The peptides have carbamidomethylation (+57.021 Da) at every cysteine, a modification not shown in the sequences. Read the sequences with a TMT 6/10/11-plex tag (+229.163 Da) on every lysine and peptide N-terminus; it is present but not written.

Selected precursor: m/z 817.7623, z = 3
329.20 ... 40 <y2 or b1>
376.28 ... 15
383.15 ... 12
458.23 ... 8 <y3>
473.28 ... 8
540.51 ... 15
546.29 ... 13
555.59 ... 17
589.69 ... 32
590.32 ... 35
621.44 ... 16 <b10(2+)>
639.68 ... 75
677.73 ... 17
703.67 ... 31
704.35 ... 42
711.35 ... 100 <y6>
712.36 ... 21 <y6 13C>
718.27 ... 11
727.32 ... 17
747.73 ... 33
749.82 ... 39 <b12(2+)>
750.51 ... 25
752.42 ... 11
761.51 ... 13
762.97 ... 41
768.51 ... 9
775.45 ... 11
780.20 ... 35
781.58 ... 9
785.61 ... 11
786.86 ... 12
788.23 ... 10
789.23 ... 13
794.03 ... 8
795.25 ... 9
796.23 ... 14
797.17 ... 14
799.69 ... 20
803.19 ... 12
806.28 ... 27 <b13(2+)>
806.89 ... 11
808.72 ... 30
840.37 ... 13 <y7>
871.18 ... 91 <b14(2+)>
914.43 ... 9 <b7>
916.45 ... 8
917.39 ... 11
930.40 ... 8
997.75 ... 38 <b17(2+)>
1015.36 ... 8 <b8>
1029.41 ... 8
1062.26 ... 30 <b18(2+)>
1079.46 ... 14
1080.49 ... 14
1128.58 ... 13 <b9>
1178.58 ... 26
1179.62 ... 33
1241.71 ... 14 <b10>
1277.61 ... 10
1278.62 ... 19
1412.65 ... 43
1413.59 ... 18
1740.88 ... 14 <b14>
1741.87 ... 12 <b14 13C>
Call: VPGDQTSTIIQELEPGVEYF
ID confidence: 90%
Calculated monoisotopic mass: 2450.2420 Da
Error: +9.4 ppm
Matched intensity: 35%
Bond coverage: 9 of 19
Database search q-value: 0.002
Protein: Tenascin (TNC, P24821)
Location: 670-689
Species: Homo sapiens
Observed mass: 2450.265 Da
Peptide ends: one end was not made by the enzyme
Residues whose order the peaks leave open: V1-S7, Q11-E12, P15-V17, Y19-F20

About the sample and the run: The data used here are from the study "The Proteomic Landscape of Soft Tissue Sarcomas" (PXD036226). Species of origin: Homo sapiens. Sample conditions: material: formalin-fixed paraffin-embedded tumour tissue; clinical group: soft tissue sarcoma; mixed: 10 sarcoma patient samples plus pooled reference; fraction: high-pH fraction 05. The proteins were cleaved with trypsin. MS2 spectra: CID, acquired on Orbitrap Fusion Lumos. Low-resolution MS/MS; allow 0.5 m/z on fragment masses.